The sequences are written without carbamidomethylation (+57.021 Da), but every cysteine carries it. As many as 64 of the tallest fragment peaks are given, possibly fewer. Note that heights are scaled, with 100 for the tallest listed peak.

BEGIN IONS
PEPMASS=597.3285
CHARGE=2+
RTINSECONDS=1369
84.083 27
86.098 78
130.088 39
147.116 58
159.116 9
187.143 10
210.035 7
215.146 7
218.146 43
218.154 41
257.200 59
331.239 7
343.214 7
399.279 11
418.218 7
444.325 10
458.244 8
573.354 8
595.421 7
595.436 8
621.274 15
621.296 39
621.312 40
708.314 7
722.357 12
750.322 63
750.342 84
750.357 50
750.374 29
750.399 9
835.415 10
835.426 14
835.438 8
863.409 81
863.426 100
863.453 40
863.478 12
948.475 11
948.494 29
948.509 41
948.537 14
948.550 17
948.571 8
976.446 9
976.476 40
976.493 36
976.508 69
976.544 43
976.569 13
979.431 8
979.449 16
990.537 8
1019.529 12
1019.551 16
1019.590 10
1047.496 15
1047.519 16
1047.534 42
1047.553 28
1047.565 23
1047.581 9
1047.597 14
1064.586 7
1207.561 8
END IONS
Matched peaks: 218.146 (y(2)), 331.239 (y(3)), 444.325 (y(4)), 573.354 (y(5)), 343.214 (b(3)), 621.296 (b(5)), 750.342 (b(6)), 863.426 (b(7)), 976.508 (b(8)), 1047.553 (b(9)), 130.088 (y(1)-NH3), 990.537 (y(8)-NH3), 835.426 (a(7)), 948.509 (a(8)), 1019.551 (a(9)), 86.098 (Imm-L/I)
Top hit: SVRYDELLAK (near certain, 99%)
Molecular formula: C53H88N14O17
Calculated mass: 1192.6452 Da
From protein: Large ribosomal subunit protein uL13 (rplM, A0A927GN66)
Species: Streptomyces globisporus

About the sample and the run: Biological source: Streptomyces globisporus. The sample: material: mycelium; setting: rhizosphere isolate of wild medicinal plants; medium: ISP-4 broth; time: 3 days growth; extract: intracellular proteins, tryptic digest. enzyme=trypsin. The instrument in this experiment was TripleTOF 5600.